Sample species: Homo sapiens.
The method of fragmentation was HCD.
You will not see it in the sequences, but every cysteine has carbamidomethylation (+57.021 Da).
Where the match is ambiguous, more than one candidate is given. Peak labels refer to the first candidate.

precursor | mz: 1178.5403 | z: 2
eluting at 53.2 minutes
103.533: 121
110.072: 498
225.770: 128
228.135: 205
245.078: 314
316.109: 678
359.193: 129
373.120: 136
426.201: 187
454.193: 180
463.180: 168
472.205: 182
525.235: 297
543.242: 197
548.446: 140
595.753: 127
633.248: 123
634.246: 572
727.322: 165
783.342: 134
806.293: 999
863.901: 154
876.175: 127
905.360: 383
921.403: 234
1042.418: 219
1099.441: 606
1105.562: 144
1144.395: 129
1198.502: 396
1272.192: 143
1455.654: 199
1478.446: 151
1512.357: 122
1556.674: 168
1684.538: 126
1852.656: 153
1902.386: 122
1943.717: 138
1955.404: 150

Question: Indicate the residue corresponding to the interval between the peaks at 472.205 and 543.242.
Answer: Difference 71.037, in line with alanine (A) (residue mass 71.037).

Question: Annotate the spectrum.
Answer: y2 316.109 | y3 463.180 | y5 634.246 | y7 806.293 | y8 905.360 | y9 1042.418 | y10 1099.441 | y11 1198.502 | y14 1455.654 | y15 1556.674 | y17^2 863.901 | b2 245.078 | b4 472.205 | b5 543.242 | b4-18 454.193 | b5-18 525.235 | LN internal 228.135 | SGLT internal 359.193 | imm(H) 110.072

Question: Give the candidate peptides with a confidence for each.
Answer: EDLNASGLTGSIVGHVGDGNFHC
Est. probability: 99%